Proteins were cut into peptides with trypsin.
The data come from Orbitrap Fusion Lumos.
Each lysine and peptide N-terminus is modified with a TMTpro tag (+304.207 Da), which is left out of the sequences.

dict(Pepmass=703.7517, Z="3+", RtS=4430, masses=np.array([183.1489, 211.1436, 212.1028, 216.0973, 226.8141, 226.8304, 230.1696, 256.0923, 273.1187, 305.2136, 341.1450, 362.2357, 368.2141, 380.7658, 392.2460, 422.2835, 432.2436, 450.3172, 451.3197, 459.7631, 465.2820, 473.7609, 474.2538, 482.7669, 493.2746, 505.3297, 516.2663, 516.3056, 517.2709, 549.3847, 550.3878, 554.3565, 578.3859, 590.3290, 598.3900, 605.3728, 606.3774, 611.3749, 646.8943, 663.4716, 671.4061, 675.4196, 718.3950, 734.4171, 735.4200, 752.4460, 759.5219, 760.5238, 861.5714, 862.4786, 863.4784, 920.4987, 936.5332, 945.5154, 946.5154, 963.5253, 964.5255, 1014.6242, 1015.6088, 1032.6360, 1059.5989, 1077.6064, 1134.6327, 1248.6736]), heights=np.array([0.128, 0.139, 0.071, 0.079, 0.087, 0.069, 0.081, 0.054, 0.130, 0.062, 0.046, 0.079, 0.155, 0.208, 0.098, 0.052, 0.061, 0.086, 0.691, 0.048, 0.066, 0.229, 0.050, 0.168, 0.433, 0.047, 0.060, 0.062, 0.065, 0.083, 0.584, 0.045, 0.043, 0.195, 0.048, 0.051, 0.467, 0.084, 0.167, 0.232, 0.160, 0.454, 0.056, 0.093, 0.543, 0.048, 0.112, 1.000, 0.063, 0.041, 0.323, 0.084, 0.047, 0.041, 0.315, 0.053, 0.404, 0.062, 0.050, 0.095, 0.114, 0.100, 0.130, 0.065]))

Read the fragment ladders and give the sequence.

The precursor ion (m/z 703.7517, charge 3+) has a neutral mass of 2108.233 Da.

From the C-terminus, the y series, with water plus one proton (19.018) as its origin:
y1 451.3197: +432.3019 = K(+304.21)
y2 550.3878: +99.0681 = V
y3 663.4716: +113.0838 = L/I
y4 760.5238: +97.0522 = P
y5 861.5714: +101.0476 = T
y7 1032.6360: +171.0646 = maybe G + N; order not shown
Going from the last y ion to the whole peptide (MH+): 1076.60 = a stretch that the mass alone does not identify

b series | from N-terminus | start H+ (1.007):
b1 392.2460: +391.2387 = S with the terminal +304.21
b3 606.3774: +214.1314 = maybe L/I + T; order not shown
b4 735.4200: +129.0426 = E
b5 863.4784: +128.0584 = Q
b6 964.5255: +101.0471 = T
b7 1077.6064: +113.0809 = L/I
b8 1134.6327: +57.0263 = G
b9 1248.6736: +114.0409 = N

Putting the steps together: S(214.1314 Da)EQTLGNTPLVK. This is not a full sequence. L = Leu or Ile.

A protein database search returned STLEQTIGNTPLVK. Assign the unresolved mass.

214.1314 Da is TL, whose residues add up to 214.132.
Total: 2108.234 Da calculated, 2108.233 Da from the precursor.

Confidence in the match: near certain, 99%
Marked peaks: 760.5238 [y4]; 451.3197 [y1]; 550.3878 [y2]; 735.4200 [b4]; 606.3774 [b3]; 964.5255 [b6]; 863.4784 [b5]; 946.5154 [b6-H2O]; 663.4716 [y3]; 380.7658 [y4²⁺]; 211.1436 [int(PL)]; 1134.6327 [b8]; 273.1187 [int(GNT)]; 183.1489 [int(PL-CO)]; 1059.5989 [b7-H2O]; 1077.6064 [b7]; 392.2460 [b1]; 1032.6360 [y7]; 216.0973 [int(NT)]; 1248.6736 [b9]; 861.5714 [y5]; 1014.6242 [y7-H2O]; 305.2136 [cleaved tag]; 422.2835 [y5-H2O²⁺]; 1015.6088 [y7-NH3]; 936.5332 [a6]; 578.3859 [a3]